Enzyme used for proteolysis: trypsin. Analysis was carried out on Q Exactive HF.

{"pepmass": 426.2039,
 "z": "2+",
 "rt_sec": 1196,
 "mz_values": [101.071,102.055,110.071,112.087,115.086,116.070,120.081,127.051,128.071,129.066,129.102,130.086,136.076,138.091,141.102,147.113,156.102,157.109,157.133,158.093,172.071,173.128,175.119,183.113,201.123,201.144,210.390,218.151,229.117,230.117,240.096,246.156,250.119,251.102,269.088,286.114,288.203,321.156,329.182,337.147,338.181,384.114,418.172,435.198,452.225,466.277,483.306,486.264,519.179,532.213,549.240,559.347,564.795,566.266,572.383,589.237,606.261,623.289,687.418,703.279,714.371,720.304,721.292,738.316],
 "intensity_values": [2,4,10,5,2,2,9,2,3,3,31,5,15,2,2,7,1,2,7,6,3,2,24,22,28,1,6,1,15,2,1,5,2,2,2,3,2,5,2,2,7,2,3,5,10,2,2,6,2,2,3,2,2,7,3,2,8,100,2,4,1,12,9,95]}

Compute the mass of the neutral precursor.
With 1.00728 as the proton mass, (m/z − 1.00728) × 2 = 850.393 Da.

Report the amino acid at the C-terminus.
R = arginine.

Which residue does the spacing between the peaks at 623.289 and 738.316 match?
Gap: 115.027 | Match: aspartate (D) | Residue mass: 115.027

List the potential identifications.
* LDGNNYR [99%]

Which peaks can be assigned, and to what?
112.087 is imm. R-NH3 | 136.076 is imm. Y | 157.109 is y1-H2O | 158.093 is y1-NH3 | 172.071 is GN internal | 175.119 is y1 | 201.123 is a2 | 229.117 is b2 | 286.114 is GNN internal | 321.156 is y2-NH3 | 338.181 is y2 | 435.198 is y3-NH3 | 452.225 is y3 | 549.240 is y4-NH3 | 566.266 is y4 | 606.261 is y5-NH3 | 623.289 is y5 | 720.304 is y6-H2O | 721.292 is y6-NH3 | 738.316 is y6

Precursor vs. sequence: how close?
Calculated m/z 426.2039 implies an error of -0.1 ppm.

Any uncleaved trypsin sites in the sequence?
No site was missed.

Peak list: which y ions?
y1, y2, y3, y4, y5 and y6.